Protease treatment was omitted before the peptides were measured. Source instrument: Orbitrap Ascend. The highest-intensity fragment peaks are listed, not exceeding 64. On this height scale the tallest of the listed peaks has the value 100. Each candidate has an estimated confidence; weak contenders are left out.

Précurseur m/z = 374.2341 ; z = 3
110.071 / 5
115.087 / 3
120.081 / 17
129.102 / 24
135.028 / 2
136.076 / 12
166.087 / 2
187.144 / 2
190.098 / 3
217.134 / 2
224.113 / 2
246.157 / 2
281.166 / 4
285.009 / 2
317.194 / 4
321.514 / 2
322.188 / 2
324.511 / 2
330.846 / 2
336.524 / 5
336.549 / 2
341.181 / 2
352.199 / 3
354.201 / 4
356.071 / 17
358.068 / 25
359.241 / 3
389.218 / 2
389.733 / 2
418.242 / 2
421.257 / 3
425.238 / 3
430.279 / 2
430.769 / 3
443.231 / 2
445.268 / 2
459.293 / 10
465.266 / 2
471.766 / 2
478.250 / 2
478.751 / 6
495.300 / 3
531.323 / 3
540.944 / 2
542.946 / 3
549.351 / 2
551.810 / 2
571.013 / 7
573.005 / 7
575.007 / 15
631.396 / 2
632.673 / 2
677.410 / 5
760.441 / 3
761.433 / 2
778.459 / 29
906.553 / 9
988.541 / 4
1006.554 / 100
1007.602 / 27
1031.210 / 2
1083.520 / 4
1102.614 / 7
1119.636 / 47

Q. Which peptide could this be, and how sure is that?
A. ITKTQKVRF (secure)

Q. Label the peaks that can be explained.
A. 778.459 [y6], 1007.602 [y8], 120.081 [F immonium], 906.553 [y7], 677.410 [y5], 495.300 [y8-18^2+], 421.257 [y3], 760.441 [y6-18], 322.188 [y2], 761.433 [y6-17], 187.144 [a2], 445.268 [y7-17^2+], 549.351 [y4], 389.733 [y6^2+], 166.087 [y1]

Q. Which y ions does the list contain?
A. y1, y2, y3, y4, y5, y6, y7 and y8.

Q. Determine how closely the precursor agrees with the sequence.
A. +3.6 ppm, based on a calculated m/z of 374.2328.

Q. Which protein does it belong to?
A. Nucleolar pre-ribosomal-associated protein 1 (URB1, O60287), residues 257 to 265.

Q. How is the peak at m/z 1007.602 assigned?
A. Ion: y8. m/z: 1007.602. Corresponds to the last 8 residues (TKTQKVRF), charge 1+.